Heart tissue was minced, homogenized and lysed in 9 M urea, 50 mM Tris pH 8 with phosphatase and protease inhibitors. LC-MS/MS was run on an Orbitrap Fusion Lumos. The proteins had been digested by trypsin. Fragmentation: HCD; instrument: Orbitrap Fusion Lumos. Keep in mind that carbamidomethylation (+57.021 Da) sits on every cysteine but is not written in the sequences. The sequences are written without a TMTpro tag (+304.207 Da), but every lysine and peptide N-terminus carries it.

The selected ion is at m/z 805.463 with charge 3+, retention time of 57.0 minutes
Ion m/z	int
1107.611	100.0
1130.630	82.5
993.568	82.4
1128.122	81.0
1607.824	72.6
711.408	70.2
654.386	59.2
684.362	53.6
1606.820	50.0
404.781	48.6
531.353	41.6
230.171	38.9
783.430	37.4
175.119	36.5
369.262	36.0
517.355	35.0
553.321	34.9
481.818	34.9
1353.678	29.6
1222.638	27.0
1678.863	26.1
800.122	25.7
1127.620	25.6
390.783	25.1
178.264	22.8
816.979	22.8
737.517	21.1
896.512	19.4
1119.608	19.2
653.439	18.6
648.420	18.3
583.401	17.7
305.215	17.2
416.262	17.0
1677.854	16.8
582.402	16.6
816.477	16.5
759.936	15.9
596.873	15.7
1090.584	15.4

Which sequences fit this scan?
KAPGVMDNPLVMHQLR
Confidence in the match: 99%
Not ruled out: none close

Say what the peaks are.
y1 = 175.119, tag ion = 305.215, b1^2 = 369.262, b2^2 = 404.781, y3 = 416.262, b4^2 = 481.818, b5^2 = 531.353, y4 = 553.321, b6^2 = 596.873, b7^2 = 654.386, y5 = 684.362, b8^2 = 711.408, b1 = 737.517, b9^2 = 759.936, y6 = 783.430, b10^2 = 816.477, b10^2 13C = 816.979, y7 = 896.512, y8 = 993.568, y9-NH3 = 1090.584, y9 = 1107.611, y10 = 1222.638, y11 = 1353.678, y14 = 1606.820, y14 13C = 1607.824, y15 = 1677.854, y15 13C = 1678.863

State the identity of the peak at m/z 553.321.
m/z 553.321 corresponds to y4, i.e. the last 4 residues (HQLR), charge 1+.

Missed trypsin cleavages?
Cleavage did not occur after K1; the total is 1.